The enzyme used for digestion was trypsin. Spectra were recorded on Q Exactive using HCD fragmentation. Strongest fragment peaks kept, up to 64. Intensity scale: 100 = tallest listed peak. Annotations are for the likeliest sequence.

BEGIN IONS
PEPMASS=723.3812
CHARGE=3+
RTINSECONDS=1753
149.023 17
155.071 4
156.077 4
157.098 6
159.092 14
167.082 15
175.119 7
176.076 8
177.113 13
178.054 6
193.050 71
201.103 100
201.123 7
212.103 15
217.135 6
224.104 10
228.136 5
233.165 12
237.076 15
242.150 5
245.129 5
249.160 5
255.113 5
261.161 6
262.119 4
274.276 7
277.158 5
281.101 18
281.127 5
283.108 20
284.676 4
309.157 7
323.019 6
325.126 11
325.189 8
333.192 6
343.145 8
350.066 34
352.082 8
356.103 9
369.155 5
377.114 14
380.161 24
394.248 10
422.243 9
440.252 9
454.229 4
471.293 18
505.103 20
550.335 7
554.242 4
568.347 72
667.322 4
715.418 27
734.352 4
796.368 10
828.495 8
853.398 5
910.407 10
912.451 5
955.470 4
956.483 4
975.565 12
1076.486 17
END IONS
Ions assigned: 212.103 [internal GGP]; 284.676 [y5(2+)]; 309.157 [internal PPN]; 325.189 [internal PNL]; 343.145 [b3]; 422.243 [internal PPNI]; 454.229 [internal PNLE]; 471.293 [y4]; 554.242 [b5]; 568.347 [y5]; 667.322 [b6]; 715.418 [y6]; 796.368 [b7]; 828.495 [y7]; 853.398 [b8]; 910.407 [b9]; 975.565 [y8]; 1076.486 [b11-H2O]
ID: C[Propionamide]PAPNLEGGPSVFIFPPNIK
Estimated probability: 70%